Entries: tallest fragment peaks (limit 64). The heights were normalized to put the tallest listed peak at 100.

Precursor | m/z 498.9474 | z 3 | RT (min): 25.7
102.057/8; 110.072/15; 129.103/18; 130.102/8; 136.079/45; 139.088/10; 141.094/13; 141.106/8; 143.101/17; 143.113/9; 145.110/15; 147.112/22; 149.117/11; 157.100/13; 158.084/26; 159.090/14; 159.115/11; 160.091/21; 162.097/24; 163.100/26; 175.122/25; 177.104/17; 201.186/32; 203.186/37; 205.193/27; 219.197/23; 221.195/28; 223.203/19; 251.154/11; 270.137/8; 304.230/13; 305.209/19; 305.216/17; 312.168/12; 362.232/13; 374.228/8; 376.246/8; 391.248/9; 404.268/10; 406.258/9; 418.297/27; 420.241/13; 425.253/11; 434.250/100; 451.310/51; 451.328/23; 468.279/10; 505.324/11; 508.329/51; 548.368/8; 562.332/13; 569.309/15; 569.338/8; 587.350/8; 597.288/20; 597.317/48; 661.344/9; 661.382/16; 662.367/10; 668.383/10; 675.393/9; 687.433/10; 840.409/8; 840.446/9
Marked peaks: 451.310 (y1 +K(+304.21)), 508.329 (y2 +G), 434.250 (b1 +(+304.21)-E), 597.317 (b2 +Y), 840.446 (b5 +VSG), 406.258 (a1), 569.309 (a2), 668.383 (a3), 305.209 (intact tag)
Best candidate: (+304.21)-EYVSGFGK(+304.21), 0.99
Mods: an iTRAQ 8-plex tag on the N-terminus and an iTRAQ 8-plex tag on K8 | Chemical formula: C55[13C]14H107N15[15N]2O19 | Cleavages seen: 5 of 7 | Source protein: Ectonucleotide pyrophosphatase/phosphodiesterase family member 3 (ENPP3, A0ABI7XG65) | Species: Felis catus

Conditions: Sample from Felis catus. Sample details: time: 7 days post-infection. Digestion: trypsin. Measurements were performed with TripleTOF 5600 as the instrument.